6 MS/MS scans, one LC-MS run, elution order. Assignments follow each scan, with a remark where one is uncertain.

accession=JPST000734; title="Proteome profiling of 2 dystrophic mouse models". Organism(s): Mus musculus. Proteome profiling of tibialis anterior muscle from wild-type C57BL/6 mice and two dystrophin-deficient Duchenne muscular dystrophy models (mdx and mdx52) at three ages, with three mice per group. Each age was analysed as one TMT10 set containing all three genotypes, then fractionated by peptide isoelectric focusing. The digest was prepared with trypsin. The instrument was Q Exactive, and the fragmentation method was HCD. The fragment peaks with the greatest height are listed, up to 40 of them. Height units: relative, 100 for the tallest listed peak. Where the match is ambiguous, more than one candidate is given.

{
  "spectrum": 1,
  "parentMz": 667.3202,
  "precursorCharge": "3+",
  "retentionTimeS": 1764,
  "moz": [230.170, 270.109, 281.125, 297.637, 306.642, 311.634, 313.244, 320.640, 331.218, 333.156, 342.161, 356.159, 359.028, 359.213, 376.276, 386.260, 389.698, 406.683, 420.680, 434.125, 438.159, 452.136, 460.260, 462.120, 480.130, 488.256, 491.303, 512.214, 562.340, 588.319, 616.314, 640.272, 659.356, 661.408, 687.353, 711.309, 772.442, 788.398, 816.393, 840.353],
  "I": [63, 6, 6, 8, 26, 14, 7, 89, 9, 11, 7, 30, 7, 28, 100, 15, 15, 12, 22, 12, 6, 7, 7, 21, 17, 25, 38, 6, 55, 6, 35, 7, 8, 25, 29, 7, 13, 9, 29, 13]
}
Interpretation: (+229.16)-EEQAEPDGTEVADK(+229.16) with an aluminium ion in place of three protons (+23.958 Da) (unlocalised)
Conf.: 90%
Other contenders: none found
Explained peaks: whole tag 230.170 | internal-PDG 270.109 | a1 331.218 | b1 359.213 | y1 376.276 | y2 491.303 | b2 512.214 | y3 562.340 | b3 640.272 | y4 661.408 | b4 711.309 | y5-H2O 772.442 | b5 840.353

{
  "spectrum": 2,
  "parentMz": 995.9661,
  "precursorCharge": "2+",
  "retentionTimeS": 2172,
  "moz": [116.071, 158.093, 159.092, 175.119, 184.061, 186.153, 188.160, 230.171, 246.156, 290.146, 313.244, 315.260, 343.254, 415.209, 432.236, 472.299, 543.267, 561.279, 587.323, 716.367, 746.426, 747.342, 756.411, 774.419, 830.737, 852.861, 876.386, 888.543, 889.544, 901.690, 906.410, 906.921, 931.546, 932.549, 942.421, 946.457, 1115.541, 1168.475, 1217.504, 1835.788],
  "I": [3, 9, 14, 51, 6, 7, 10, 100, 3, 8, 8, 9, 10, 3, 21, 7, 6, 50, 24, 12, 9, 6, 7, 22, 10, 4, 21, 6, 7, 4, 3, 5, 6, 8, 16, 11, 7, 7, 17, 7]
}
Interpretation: (+229.16)-TQSK(+100.02)PEDEADEWAR
Conf.: 85%
Other contenders: anything else (15%)
Calculated mass: 1989.9119 Da; Matched intensity: 63%; Backbone bonds with an ion: 7 of 13; Protein: LIM domain-binding protein 3 (Ldb3, Q9JKS4); Protein positions: 249-262
Explained peaks: y1-NH3 158.093 | Imm-W 159.092 | y1 175.119 | whole tag 230.171 | y2 246.156 | y3-NH3 415.209 | y3 432.236 | y4-H2O 543.267 | y4 561.279 | a4 746.426 | y6 747.342 | b4-H2O 756.411 | b4 774.419 | y7 876.386 | b7 1115.541 | y10 1217.504

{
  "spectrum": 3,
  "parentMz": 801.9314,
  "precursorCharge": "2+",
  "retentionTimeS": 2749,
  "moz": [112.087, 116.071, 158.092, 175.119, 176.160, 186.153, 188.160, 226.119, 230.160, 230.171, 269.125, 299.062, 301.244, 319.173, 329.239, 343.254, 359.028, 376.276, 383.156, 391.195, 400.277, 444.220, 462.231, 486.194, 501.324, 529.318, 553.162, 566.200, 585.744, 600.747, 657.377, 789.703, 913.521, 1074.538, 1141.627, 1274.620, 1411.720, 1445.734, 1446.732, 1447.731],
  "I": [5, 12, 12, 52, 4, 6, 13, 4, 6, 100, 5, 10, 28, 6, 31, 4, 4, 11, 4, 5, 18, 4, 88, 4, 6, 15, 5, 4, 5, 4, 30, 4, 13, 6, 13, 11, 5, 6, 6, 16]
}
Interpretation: (+229.16)-VAEQE(+14.02)LLDASER
Conf.: 85%
Other contenders: anything else (15%)
Calculated mass: 1601.8464 Da; Matched intensity: 76%; Backbone bonds with an ion: 8 of 11; Protein: Myosin-4 (Myh4, Q5SX39); Protein positions: 1705-1716
Explained peaks: Imm-R-NH3 112.087 | y1-NH3 158.092 | y1 175.119 | whole tag 230.171 | a1 301.244 | b1 329.239 | y3 391.195 | b2 400.277 | y4-H2O 444.220 | y4 462.231 | a3 501.324 | b3 529.318 | b4 657.377 | b6 913.521 | y9 1074.538 | b8 1141.627 | y11 1274.620 | b11-NH3 1411.720

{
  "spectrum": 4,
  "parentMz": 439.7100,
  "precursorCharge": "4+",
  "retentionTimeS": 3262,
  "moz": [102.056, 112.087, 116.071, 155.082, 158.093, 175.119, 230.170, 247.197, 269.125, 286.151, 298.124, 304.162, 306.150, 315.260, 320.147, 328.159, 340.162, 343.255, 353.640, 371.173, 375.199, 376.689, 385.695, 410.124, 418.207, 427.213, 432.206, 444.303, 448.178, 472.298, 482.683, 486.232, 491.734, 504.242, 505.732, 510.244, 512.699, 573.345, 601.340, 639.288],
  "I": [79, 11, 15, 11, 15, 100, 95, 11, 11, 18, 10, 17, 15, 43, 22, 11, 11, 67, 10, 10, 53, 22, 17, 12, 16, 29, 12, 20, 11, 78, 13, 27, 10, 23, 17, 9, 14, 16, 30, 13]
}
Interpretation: (+229.16)-IEELEEEIEAER plus a calcium ion in place of two protons (+37.947 Da), site not determined
Conf.: 45%
Other contenders: (+229.16)-IEELEEELEAER with a calcium ion in place of two protons (+37.947 Da); the site is not settled (45%)
These differ only by I and L, which have the same mass.
Explained peaks (first sequence): Imm-E 102.056 | Imm-R-NH3 112.087 | y1-NH3 158.093 | y1 175.119 | whole tag 230.170 | y2-H2O 286.151 | y2 304.162 | a1 315.260 | b1 343.255 | y3 375.199 | internal-EE(+37.95)I 410.124 | a2 444.303 | y7-H2O++ 448.178 | b2 472.298 | y4-H2O 486.232 | y4 504.242 | y8-H2O++ 512.699 | a3 573.345 | b3 601.340

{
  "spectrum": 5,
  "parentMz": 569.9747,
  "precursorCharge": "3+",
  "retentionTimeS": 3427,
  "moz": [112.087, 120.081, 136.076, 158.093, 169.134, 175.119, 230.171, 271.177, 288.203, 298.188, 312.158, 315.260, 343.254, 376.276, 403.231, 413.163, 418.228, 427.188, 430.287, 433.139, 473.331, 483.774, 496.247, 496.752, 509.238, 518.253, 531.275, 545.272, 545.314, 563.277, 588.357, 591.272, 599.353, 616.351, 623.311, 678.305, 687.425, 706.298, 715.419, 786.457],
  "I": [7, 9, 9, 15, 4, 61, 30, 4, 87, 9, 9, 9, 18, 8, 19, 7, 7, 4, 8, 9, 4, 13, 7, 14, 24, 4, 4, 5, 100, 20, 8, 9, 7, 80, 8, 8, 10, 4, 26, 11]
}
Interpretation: (+229.16)-ISDAVAALDPVDLR with an aluminium ion in place of three protons (+23.958 Da); the site is not settled
Conf.: 90%
Other contenders: none found
Protein: Myomesin 2 (Myom2, Q14BI5); Protein positions: 471-484
Explained peaks: Imm-R-NH3 112.087 | y1-NH3 158.093 | y1 175.119 | whole tag 230.171 | y2-NH3 271.177 | y2 288.203 | y5++ 312.158 | a1 315.260 | b1 343.254 | y3 427.188 | b2 430.287 | b3 545.314 | a4 588.357 | b4 616.351 | y5 623.311 | a5 687.425 | b5 715.419 | b6 786.457

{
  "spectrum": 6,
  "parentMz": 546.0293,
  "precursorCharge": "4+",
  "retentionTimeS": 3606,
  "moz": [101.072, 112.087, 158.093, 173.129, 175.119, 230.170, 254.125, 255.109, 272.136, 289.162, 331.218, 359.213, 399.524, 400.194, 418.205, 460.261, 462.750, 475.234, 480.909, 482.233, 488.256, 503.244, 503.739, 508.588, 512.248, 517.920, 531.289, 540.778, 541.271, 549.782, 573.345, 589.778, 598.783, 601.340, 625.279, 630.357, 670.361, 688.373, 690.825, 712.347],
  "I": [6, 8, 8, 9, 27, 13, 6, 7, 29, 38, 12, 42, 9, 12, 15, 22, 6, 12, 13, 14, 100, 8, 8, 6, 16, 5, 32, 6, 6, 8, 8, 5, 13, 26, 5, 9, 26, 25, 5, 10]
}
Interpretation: (+229.16)-EEISLLEDLNQVIENR with a calcium ion in place of two protons (+37.947 Da); the site is not settled
Conf.: 90%
Other contenders: none found
Protein: Sarcalumenin (Srl, Q7TQ48); Protein positions: 309-324
Explained peaks: Imm-Q 101.072 | Imm-R-NH3 112.087 | y1-NH3 158.093 | y1 175.119 | whole tag 230.170 | y2-NH3 272.136 | y2 289.162 | a1 331.218 | b1 359.213 | y3-H2O 400.194 | y3 418.205 | a2 460.261 | b2 488.256 | y4 531.289 | a3 573.345 | b3 601.340 | y10-H2O++ 625.279 | y5 630.357 | b4-H2O 670.361 | b4 688.373 | y11++ 690.825